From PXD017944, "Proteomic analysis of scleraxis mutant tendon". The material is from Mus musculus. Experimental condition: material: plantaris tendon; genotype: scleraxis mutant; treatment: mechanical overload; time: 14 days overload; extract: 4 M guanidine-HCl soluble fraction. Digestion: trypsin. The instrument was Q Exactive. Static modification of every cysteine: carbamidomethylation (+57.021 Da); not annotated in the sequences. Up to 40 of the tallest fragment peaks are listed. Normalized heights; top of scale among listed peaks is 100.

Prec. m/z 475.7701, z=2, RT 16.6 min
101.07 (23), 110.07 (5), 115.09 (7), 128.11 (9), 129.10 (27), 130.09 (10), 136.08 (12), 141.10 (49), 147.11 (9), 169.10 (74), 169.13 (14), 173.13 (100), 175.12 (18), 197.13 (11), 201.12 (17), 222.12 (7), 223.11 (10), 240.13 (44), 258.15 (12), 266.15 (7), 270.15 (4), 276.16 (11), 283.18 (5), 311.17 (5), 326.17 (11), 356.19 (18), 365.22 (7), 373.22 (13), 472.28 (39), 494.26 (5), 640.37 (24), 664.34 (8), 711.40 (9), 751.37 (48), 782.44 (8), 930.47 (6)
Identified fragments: y1 +K (147.11) | y2 +E (276.16) | y4 +PV (472.28) | y6 +PA (640.37) | y7 +A (711.40) | y8 +A (782.44) | b2 +AP (169.10) | b3 +A (240.13) | b4 +A (311.17) | y1-H2O (129.10) | y1-NH3 (130.09) | y2-H2O (258.15) | b3-H2O (222.12) | a2 (141.10) | a4 (283.18) | int(PV-CO) (169.13) | int(PV) (197.13) | int(PAP) (266.15) | int(PVE) (326.17) | int(PAPV) (365.22) | int(PAPVE) (494.26)
Peptide call: APAAPAPVEK
Conf.: secure, 99%
Modifications: none; Mass error: +2.5 ppm; Bonds covered: 6 of 9; Protein: Histone H1.3 (H1-3, P43277); Location: 8-17; Species: Mus musculus; Residues the ladder does not order: A1-P2, P5-A6, P7-V8